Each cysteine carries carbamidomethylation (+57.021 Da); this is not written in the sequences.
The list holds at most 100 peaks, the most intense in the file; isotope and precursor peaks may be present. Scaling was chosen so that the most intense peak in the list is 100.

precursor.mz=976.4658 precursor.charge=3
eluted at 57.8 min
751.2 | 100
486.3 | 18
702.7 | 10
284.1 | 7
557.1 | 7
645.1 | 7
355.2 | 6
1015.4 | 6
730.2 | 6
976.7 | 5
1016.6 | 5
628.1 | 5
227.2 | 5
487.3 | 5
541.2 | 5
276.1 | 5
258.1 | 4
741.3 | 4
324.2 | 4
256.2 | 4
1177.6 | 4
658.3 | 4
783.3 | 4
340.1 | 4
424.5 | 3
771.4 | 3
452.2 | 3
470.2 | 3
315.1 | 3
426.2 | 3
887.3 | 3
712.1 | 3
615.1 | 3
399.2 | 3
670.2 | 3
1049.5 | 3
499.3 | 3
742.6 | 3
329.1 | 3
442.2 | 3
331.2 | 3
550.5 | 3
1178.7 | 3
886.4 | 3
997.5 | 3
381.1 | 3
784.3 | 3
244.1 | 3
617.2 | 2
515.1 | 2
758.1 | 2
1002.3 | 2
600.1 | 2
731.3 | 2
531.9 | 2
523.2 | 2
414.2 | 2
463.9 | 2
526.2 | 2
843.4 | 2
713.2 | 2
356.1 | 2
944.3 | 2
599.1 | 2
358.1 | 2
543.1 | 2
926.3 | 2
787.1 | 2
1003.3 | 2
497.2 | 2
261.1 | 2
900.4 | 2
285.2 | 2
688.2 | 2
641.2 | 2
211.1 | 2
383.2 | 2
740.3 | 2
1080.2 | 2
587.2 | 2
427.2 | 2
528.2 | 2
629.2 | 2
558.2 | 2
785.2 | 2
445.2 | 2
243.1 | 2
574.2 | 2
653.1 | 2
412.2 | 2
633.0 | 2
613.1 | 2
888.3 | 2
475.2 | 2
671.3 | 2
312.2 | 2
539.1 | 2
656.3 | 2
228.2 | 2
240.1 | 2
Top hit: ANECGILEDPWAAPPEGAYDLTAPLEK [secure, 99%]
Calculated mass: 2926.3695 Da
Precursor error: +2.1 ppm
Bonds covered: 11 of 26
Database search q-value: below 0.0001
From protein: Argininosuccinate synthase (argG, O34347)
Species: Bacillus subtilis
Neutral mass: 2926.376 Da
Order not shown by the fragments: A1-E3, C4-E8, D9-A13, P15-E16, G17-A18, T22-A23, P24-L25, E26-K27
Annotated peaks:
276.1	y2
315.1	b3
486.3	y4
487.3	y4+i
515.1	b5-NH3
658.3	y6
702.7	y13^2
741.3	b7-NH3
751.2	y14^2
771.4	y7
886.4	y8
887.3	b8
888.3	b8+i
1049.5	y9
1177.6	y11
1178.7	y11+i

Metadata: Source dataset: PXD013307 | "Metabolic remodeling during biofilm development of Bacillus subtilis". The sample was prepared from Bacillus subtilis subsp. subtilis NCIB 3610 = ATCC 6051 = DSM 10. Sample conditions: strain: NCIB 3610; material: pellicle biofilm cells; time: 32 h. The proteins underwent trypsin digestion. Fragmentation method: HCD. The fragment scans are low resolution (about ±0.5 m/z).